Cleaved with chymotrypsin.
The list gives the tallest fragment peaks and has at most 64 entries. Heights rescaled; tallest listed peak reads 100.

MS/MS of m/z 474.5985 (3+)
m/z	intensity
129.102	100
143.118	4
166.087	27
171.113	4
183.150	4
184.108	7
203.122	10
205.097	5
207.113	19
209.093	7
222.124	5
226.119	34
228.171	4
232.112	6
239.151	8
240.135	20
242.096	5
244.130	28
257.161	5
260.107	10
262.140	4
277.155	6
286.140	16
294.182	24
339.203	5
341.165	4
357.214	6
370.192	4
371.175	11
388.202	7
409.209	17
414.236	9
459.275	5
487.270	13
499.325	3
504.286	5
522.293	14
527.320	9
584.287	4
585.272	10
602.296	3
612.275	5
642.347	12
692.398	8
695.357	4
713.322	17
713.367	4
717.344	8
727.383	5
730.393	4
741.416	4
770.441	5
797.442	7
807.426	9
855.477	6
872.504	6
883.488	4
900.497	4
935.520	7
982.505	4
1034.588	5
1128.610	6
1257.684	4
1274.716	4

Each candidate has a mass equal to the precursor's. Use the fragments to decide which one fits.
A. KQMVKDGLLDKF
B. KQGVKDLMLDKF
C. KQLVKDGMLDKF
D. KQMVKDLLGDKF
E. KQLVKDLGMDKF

A

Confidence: 0.99
Annotated peaks:
| m/z | ion |
|---|---|
| 166.09 | y1 |
| 294.18 | y2 |
| 409.21 | y3 |
| 522.29 | y4 |
| 692.40 | y6 |
| 807.43 | y7 |
| 935.52 | y8 |
| 1034.59 | y9 |
| 257.16 | b2 |
| 388.20 | b3 |
| 487.27 | b4 |
| 730.39 | b6 |
| 900.50 | b8 |
| 1128.61 | b10 |
| 277.16 | y2-NH3 |
| 504.29 | y4-H2O |
| 239.15 | b2-H2O |
| 240.14 | b2-NH3 |
| 370.19 | b3-H2O |
| 371.18 | b3-NH3 |
| 713.37 | b6-NH3 |
| 459.28 | a4 |
| 872.50 | a8 |
| 286.14 | internal-DGL |
| 357.21 | internal-LDK |
| 414.24 | internal-KDGL |